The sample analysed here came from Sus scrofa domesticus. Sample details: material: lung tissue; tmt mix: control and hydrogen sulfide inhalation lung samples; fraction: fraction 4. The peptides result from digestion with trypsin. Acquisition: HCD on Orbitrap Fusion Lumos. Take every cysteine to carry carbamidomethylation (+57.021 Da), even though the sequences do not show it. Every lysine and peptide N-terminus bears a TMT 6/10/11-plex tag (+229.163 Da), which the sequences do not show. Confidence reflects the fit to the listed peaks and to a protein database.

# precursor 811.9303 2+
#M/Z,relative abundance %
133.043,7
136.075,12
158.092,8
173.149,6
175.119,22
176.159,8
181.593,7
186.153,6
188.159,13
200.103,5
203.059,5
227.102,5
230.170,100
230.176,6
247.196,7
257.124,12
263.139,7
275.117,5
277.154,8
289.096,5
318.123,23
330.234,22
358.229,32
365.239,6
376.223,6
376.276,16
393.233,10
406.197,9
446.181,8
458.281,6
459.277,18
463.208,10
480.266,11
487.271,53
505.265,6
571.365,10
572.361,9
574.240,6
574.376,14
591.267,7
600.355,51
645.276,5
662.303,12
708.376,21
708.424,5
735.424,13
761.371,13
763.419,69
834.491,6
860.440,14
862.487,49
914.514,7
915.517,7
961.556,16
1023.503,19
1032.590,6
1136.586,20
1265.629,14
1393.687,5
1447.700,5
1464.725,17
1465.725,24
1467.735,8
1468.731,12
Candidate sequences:
- QELYVVAQGACR (almost certain, 99%)
PTMs: only the fixed ones
Monoisotopic mass: 1621.8449 Da
Precursor mass error: +0.7 ppm
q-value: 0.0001
Precursor neutral mass: 1621.846 Da
Annotation: {"y1": 175.119, "y4": 463.208, "y5": 591.267, "y6": 662.303, "y7": 761.371, "y8": 860.440, "y9": 1023.503, "y10": 1136.586, "y11": 1265.629, "b1": 358.229, "b2": 487.271, "b3": 600.355, "b4": 763.419, "b5": 862.487, "b6": 961.556, "b7": 1032.590, "y1-NH3": 158.092, "y2-NH3": 318.123, "y4-NH3": 446.181, "y5-NH3": 574.240, "y6-NH3": 645.276, "a1": 330.234, "a2": 459.277, "a3": 572.361, "a4": 735.424, "a5": 834.491, "internal AQ": 200.103, "internal AQG": 257.124, "internal YV": 263.139, "internal LY": 277.154, "internal GAC": 289.096, "internal LYV": 376.223, "internal ELY": 406.197, "internal ELYV": 505.265, "imm(C(cam))": 133.043, "imm(Y)": 136.075, "cleaved tag": 230.170}